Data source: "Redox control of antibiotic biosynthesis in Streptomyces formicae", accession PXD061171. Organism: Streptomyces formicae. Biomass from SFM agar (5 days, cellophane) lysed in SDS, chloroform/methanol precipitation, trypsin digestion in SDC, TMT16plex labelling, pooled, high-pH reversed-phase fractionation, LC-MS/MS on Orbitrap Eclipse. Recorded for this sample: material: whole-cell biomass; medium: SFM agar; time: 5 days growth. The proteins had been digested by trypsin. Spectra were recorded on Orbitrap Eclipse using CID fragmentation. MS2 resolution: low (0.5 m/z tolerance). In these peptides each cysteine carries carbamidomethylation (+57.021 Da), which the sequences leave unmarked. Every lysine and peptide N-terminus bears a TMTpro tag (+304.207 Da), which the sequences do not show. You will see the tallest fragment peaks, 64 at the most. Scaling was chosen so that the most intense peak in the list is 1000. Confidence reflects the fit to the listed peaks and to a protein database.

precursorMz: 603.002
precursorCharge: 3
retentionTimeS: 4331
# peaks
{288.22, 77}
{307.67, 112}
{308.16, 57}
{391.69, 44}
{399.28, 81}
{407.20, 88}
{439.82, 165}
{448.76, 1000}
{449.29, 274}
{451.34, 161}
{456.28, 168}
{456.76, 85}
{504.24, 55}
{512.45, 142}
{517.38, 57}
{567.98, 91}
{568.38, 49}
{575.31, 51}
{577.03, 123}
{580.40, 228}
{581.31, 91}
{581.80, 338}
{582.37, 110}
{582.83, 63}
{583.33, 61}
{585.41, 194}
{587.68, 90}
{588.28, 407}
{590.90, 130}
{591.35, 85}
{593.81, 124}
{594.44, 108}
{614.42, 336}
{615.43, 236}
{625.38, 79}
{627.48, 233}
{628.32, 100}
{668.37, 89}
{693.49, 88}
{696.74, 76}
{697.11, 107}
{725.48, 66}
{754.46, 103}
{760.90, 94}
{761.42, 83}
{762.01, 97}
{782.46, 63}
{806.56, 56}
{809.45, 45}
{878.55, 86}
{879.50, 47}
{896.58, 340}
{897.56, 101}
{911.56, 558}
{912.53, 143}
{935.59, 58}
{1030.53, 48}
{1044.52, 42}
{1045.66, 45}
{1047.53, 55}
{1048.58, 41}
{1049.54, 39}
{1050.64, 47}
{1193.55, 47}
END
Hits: {"YLSGGEPTAPEIIR": 0.99}
Calculated monoisotopic mass: 1805.9848 Da | Matched intensity: 42% | Backbone bonds with an ion: 6 of 13 | From protein: GCN5-related N-acetyltransferase (KY5_0219, A0A291Q154) | Organism: Streptomyces formicae | Observed mass: 1805.984 Da | Order not shown by the fragments: Y1-S3, P7-A9, P10-I12, I13-R14
Interpreted peaks: y8^2+ 448.76, b6 911.56, y8 896.58, b9-H2O^2+ 581.80, y5 627.48, b6 isotope 912.53, y4-H2O 512.45, b9^2+ 590.90, a5 754.46, y8 isotope 897.56, y5 isotope 628.32, b12^2+ 760.90, b3 668.37, y2 288.22, b4 725.48, b5 782.46